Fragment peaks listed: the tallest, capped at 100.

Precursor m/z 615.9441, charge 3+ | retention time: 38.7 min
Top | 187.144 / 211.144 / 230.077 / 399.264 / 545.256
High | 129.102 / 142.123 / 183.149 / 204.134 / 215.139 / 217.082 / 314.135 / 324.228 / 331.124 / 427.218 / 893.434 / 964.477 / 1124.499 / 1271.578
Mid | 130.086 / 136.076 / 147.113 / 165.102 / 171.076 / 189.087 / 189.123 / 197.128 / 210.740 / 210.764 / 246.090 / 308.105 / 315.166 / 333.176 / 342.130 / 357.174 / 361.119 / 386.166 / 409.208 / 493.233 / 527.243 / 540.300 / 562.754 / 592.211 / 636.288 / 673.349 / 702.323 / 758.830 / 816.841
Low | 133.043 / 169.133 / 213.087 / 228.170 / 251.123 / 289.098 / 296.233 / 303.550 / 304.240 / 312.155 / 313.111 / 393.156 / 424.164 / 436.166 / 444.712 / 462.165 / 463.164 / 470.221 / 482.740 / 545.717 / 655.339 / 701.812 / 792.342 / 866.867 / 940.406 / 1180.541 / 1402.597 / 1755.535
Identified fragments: y1-H2O at 129.102, y1-NH3 at 130.086, imm C(cam) at 133.043, imm Y at 136.076, y1 at 147.113, a2 at 187.144, internal-TD-CO at 189.087, b2-H2O at 197.128, y2 at 204.134, internal-PD at 213.087, b2 at 215.139, internal-TD at 217.082, internal-DN at 230.077, internal-NM at 246.090, internal-C[Carbamidomethyl]AG at 289.098, internal-FC[Carbamidomethyl] at 308.105, b3-H2O at 312.155, internal-TDN-H2O at 313.111, y3-H2O at 315.166, internal-TDN at 331.124, y3 at 333.176, internal-PDE at 342.130, internal-DNM at 361.119, internal-NMF at 393.156, internal-FC[Carbamidomethyl]AG at 436.166, internal-TDNM at 462.165, internal-KPDE at 470.221, y9(2+) at 482.740, y5-H2O at 527.243, y5 at 545.256, y10(2+) at 562.754, y11(2+) at 636.288, y6-H2O at 655.339, y6 at 673.349, y12(2+) at 701.812, y13(2+) at 758.830, y15(2+) at 866.867, y8 at 893.434, y9 at 964.477, y10 at 1124.499, y11 at 1271.578
Putative IDs:
1. ITDNMFC[Carbamidomethyl]AGYKPDEGK - near certain, 99%
Modified residues: carbamidomethylation on C7
Formula: C79H120N20O27S2
Monoisotopic mass: 1844.8073 Da
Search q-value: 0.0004
From protein: Prothrombin (F2, P00734)
Taxon: Homo sapiens

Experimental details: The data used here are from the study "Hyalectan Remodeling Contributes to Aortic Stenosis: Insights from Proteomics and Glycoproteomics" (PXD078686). Sample organism: Homo sapiens. Sample conditions: material: aortic valve leaflet; extract: 4 M guanidine hydrochloride extract (core matrisome), deglycosylated. The proteins were cleaved with trypsin. Run on Q Exactive HF, fragmented with HCD.